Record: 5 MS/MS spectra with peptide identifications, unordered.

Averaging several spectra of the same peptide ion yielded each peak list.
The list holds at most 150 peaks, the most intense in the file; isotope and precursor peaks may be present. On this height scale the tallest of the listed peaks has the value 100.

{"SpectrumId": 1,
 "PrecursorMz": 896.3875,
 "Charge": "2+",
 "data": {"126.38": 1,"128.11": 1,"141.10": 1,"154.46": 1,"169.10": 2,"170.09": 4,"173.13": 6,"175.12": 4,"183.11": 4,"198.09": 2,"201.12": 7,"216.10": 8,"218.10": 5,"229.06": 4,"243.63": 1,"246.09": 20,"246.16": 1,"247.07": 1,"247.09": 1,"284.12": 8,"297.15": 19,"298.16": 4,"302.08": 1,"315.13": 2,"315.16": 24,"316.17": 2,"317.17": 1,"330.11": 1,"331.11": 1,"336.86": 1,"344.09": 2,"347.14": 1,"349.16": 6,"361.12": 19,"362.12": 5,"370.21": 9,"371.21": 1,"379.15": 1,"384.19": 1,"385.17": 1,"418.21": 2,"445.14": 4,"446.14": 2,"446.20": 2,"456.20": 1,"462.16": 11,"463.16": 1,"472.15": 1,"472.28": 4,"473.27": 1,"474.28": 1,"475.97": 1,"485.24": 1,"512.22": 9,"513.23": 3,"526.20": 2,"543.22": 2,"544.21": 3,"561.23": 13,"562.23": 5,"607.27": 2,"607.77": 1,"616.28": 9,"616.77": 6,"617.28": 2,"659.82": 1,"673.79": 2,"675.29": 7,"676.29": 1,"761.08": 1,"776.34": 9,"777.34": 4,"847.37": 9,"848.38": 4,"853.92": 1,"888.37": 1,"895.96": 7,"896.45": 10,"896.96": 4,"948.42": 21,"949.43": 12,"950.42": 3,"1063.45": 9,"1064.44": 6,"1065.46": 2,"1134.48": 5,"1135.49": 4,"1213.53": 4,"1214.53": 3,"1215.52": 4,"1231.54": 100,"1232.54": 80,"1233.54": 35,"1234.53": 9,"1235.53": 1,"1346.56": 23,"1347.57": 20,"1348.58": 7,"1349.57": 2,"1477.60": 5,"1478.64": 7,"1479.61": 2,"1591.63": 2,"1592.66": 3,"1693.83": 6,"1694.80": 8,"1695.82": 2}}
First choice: VTNMDPADTATYYCAR
ID confidence: 99%
Competing matches: -
Calculated mass: 1790.7604 Da
Intensity explained: 86%
Cleavages seen: 14 of 15
Peak labels: 1231.54: y11, 1232.54: y11+i, 1233.54: y11+2i, 315.16: b3, 1346.56: y12, 948.42: y8, 246.09: internal NM, 1347.57: y12+i, 297.15: b3-H2O, 361.12: internal NMD, 561.23: b5, 949.43: y8+i, 462.16: internal TNMD, 1234.53: y11+3i, 1063.45: y9, 776.34: y6, 616.28: y11²⁺, 512.22: y4, 847.37: y7, 216.10: internal TN, 284.12: internal DPA, 1348.58: y12+2i, 201.12: b2, 675.29: y5, 1064.44: y9+i, 616.77: y11²⁺+i, 349.16: y3, 173.13: a2, 1477.60: y13, 1134.48: y10, 218.10: internal NM-CO, 562.23: b5+i, 362.12: internal NMD+i, 848.38: y7+i, 183.11: b2-H2O, 298.16: b3-H2O+i, 1213.53: y11-H2O, 1135.49: y10+i, 1215.52: y11-H2O+2i, 777.34: y6+i, 175.12: y1, 1214.53: y11-H2O+i, 544.21: b5-NH3, 950.42: y8+2i, 1592.66: y14+i, 513.23: y4+i, 198.09: internal TN-H2O, 316.17: b3+i, 1349.57: y12+3i, 446.20: b4, 418.21: a4, 1591.63: y14, 1065.46: y9+2i, 617.28: y11²⁺+2i, 169.10: internal PA, 607.27: y11-H2O²⁺, 543.22: b5-H2O, 673.79: y12²⁺, 385.17: internal PADT, 246.16: y2, 347.14: internal TNM, 247.09: internal NM+i, 607.77: y11-H2O²⁺+i, 456.20: internal PADTA, 676.29: y5+i, 141.10: internal PA-CO, 463.16: internal TNMD+i, 247.07: internal MD, 317.17: b3+2i

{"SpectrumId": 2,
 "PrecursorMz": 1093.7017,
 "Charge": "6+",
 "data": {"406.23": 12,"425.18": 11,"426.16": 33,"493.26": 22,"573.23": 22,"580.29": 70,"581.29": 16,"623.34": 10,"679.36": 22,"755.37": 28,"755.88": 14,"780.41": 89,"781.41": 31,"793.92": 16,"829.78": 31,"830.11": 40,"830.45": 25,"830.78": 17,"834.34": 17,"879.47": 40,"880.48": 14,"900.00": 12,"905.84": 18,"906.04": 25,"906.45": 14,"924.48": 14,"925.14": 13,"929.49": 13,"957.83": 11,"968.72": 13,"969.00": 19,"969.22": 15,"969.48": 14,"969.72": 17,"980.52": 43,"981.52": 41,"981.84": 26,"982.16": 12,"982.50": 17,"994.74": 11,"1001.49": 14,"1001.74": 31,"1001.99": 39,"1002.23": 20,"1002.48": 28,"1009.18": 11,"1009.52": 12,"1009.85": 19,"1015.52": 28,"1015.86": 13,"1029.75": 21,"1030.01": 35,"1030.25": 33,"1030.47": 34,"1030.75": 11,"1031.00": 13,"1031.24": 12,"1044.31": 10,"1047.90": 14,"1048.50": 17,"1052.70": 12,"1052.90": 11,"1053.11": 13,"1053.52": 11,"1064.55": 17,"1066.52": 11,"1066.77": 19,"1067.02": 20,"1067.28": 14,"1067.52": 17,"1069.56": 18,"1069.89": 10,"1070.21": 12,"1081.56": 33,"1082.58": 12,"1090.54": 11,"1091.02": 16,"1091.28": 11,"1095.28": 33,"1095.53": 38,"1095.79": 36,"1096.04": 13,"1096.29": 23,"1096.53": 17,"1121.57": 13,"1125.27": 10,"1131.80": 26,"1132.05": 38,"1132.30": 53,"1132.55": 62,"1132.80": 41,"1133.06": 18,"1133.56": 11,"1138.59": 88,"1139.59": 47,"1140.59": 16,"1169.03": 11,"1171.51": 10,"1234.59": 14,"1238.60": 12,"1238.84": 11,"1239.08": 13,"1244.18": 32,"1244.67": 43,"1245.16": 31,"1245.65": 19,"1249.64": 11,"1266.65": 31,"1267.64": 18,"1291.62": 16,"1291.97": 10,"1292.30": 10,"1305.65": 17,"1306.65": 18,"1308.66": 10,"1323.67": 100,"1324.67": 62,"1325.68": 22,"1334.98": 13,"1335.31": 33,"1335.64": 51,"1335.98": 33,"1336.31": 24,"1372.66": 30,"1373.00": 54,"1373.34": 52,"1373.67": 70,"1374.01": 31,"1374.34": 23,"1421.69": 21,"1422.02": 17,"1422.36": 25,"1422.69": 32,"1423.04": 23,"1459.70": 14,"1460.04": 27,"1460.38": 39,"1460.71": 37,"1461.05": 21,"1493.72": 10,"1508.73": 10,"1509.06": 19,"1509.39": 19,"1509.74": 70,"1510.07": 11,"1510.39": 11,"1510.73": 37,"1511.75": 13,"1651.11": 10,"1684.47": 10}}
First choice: DRLTISKDTSKNQVVLKVTNMDPADTATYYC[+57.0215]ARDMIFNFYFDVWGQGTTVTVSSASTK
ID confidence: 90%
Competing matches: -
Calculated mass: 6556.1665 Da
Intensity explained: 58%
Cleavages seen: 25 of 57
Peak labels: 1323.67: y14, 780.41: y8, 1138.59: y12, 1373.67: b36³⁺+3i, 580.29: y6, 1509.74: y15, 1324.67: y14+i, 1373.00: b36³⁺+i, 1373.34: b36³⁺+2i, 1335.64: b35³⁺+2i, 1139.59: y12+i, 1244.67: b22²⁺+i, 980.52: y10, 981.52: y10+i, 830.11: b22³⁺+i, 879.47: y9, 1460.38: b38³⁺+2i, 1460.71: b38³⁺+3i, 1510.73: y15+i, 1335.31: b35³⁺+i, 1335.98: b35³⁺+3i, 426.16: internal YFD, 1081.56: y11, 1422.69: b37³⁺+3i, 1244.18: b22²⁺, 829.78: b22³⁺, 1245.16: b22²⁺+2i, 781.41: y8+i, 1266.65: y13, 1372.66: b36³⁺, 755.37: y15²⁺, 1460.04: b38³⁺+i, 830.45: b22³⁺+2i, 1422.36: b37³⁺+2i, 493.26: y5, 679.36: y7, 573.23: internal FYFD, 1325.68: y14+2i, 1421.69: b37³⁺, 1509.06: b39³⁺+i, 1245.65: b22²⁺+3i, 1509.39: b39³⁺+2i, 1267.64: y13+i, 1306.65: y14-NH3, 1069.56: b29³⁺, 1422.02: b37³⁺+i, 1305.65: y14-H2O, 1064.55: y11-NH3, 830.78: b22³⁺+3i, 1048.50: y56⁶⁺, 793.92: b14²⁺, 581.29: y6+i, 1140.59: y12+2i, 755.88: y15²⁺+i, 1459.70: b38³⁺, 880.48: y9+i, 1121.57: y12-NH3, 1334.98: b35³⁺, 929.49: b8, 1511.75: y15+2i, 1082.58: y11+i, 1070.21: b29³⁺+2i, 406.23: y4, 900.00: b16²⁺, 425.18: internal NFY, 957.83: b26³⁺, 1249.64: y13-NH3, 623.34: b11²⁺, 1069.89: b29³⁺+i, 1508.73: b39³⁺

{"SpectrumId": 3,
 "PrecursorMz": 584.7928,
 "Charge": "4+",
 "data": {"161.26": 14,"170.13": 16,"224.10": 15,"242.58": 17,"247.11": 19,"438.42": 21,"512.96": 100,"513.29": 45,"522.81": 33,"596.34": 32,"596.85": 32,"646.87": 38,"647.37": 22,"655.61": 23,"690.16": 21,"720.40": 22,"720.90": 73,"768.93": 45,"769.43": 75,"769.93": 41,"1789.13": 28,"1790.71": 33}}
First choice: C[+57.0215]FQGSGYPFTFGGGTKVEIKR
ID confidence: 90%
Competing matches: -
Calculated mass: 2335.1419 Da
Intensity explained: 63%
Cleavages seen: 5 of 20
Peak labels: 512.96: y14³⁺, 769.43: y14²⁺+i, 513.29: y14³⁺+i, 768.93: y14²⁺, 769.93: y14²⁺+2i, 646.87: y12²⁺, 522.81: y10²⁺, 596.85: y11²⁺+i, 596.34: y11²⁺, 720.40: y13²⁺, 647.37: y12²⁺+i

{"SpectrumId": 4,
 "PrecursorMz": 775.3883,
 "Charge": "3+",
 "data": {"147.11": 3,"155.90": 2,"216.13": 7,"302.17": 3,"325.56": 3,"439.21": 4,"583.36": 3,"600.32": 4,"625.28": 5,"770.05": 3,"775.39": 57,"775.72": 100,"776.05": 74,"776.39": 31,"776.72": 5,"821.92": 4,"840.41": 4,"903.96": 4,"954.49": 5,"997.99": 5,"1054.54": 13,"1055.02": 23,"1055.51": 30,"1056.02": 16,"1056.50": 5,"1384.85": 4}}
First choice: SKDSTYSLSSTLTLSKADYEK
ID confidence: 90%
Competing matches: -
Calculated mass: 2323.1431 Da
Intensity explained: 91%
Cleavages seen: 7 of 20
Peak labels: 775.72: parent³⁺+i, 776.05: parent³⁺+2i, 775.39: parent³⁺, 776.39: parent³⁺+3i, 1055.51: y19²⁺+i, 1055.02: y19²⁺, 1056.02: y19²⁺+2i, 1054.54: y9, 216.13: b2, 625.28: y5, 1056.50: y19²⁺+3i, 840.41: y7, 439.21: y3, 821.92: y15²⁺, 147.11: y1, 302.17: internal STL

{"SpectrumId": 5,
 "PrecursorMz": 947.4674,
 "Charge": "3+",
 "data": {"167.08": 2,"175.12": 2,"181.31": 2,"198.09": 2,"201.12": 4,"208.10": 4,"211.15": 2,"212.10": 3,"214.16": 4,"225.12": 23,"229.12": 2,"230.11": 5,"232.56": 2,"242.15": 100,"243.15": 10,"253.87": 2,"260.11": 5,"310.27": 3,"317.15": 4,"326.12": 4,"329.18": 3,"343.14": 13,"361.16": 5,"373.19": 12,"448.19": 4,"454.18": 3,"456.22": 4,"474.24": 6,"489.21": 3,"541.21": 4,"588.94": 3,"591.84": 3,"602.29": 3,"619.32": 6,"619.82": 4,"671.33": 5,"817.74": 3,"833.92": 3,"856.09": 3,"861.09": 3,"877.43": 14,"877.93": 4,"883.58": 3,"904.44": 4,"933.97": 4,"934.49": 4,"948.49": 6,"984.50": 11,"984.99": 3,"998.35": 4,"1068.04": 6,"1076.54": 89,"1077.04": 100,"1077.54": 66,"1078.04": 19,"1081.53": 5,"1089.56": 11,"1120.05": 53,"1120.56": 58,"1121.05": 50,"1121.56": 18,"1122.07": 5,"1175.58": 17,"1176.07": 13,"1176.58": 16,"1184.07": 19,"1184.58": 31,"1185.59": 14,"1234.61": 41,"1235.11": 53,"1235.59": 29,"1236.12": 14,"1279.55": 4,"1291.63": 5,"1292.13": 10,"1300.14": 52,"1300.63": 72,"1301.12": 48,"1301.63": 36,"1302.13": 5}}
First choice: IQMTQSPSTLSASVGDRVTITC[+57.0215]SASSR
ID confidence: 90%
Competing matches: -
Calculated mass: 2839.3804 Da
Intensity explained: 88%
Cleavages seen: 12 of 26
Peak labels: 242.15: b2, 1077.04: y21²⁺+i, 1076.54: y21²⁺, 1300.63: y25²⁺+i, 1077.54: y21²⁺+2i, 1120.56: y22²⁺+i, 1120.05: y22²⁺, 1235.11: y24²⁺+i, 1300.14: y25²⁺, 1121.05: y22²⁺+2i, 1301.12: y25²⁺+2i, 1234.61: y24²⁺, 1301.63: y25²⁺+3i, 1184.58: y23²⁺+i, 225.12: b2-NH3, 1184.07: y23²⁺, 1078.04: y21²⁺+3i, 1121.56: y22²⁺+3i, 1175.58: y23-NH3²⁺, 1176.58: y23-NH3²⁺+2i, 877.43: y17²⁺, 343.14: internal QMT-H2O, 1176.07: y23-NH3²⁺+i, 373.19: b3, 984.50: y19²⁺, 1292.13: y25-NH3²⁺+i, 243.15: b2+i, 474.24: b4, 619.32: y11²⁺, 1068.04: y21-NH3²⁺, 230.11: internal TQ, 361.16: internal QMT, 1291.63: y25-NH3²⁺, 1081.53: y10, 260.11: internal QM, 671.33: b6-H2O, 448.19: internal MTQS, 619.82: y11²⁺+i, 934.49: y18²⁺+i, 456.22: b4-H2O, 933.97: y18²⁺, 201.12: internal LS, 317.15: internal TQS, 214.16: a2, 877.93: y17²⁺+i, 984.99: y19²⁺+i, 833.92: y16²⁺, 489.21: internal QMTQ, 212.10: internal TQ-H2O, 602.29: b5, 175.12: y1

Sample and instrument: The experiment used HCD for fragmentation.